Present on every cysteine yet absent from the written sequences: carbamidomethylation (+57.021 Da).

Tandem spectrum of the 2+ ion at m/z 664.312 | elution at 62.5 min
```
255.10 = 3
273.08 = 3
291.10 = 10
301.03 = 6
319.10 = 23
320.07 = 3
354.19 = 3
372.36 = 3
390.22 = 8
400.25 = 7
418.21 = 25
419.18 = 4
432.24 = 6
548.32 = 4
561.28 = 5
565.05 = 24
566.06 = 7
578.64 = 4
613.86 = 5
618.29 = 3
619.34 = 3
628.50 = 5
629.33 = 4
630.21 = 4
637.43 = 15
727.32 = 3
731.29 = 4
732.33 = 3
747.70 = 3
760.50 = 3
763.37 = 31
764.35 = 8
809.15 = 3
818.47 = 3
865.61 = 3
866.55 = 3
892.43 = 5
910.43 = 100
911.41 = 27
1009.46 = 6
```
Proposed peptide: [Acetyl]-EFVFTTEDAAR
Est. probability: 0.85
Calculated mass: 1326.6092 Da
Matched intensity: 70%
Protein: Flagellar attachment zone protein 1 conserved domain-containing protein (TCDM_05004, V5AZQ0)
Residues: 1102-1112
Taxon: Trypanosoma cruzi
Measured neutral mass: 1326.609 Da
Order taken from the database: E1-F2, D8-R11
Ion assignments:
mz,ion
432.24,y4+
561.28,y5+
763.37,y7+
910.43,y8+
1009.46,y9+
319.10,b2+
418.21,b3+
892.43,y8-H2O+
301.03,b2-H2O+
400.25,b3-H2O+
291.10,a2+
390.22,a3+
419.18,b3+ isotope
764.35,y7+ isotope
911.41,y8+ isotope

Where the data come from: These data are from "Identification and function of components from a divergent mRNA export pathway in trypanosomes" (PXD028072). Taxon: Trypanosoma cruzi Dm28c. Sample details: strain: Dm28c; genotype: wild type. The protease here was trypsin. Data acquired on LTQ Orbitrap XL ETD. Fragment tolerance: 0.5 m/z.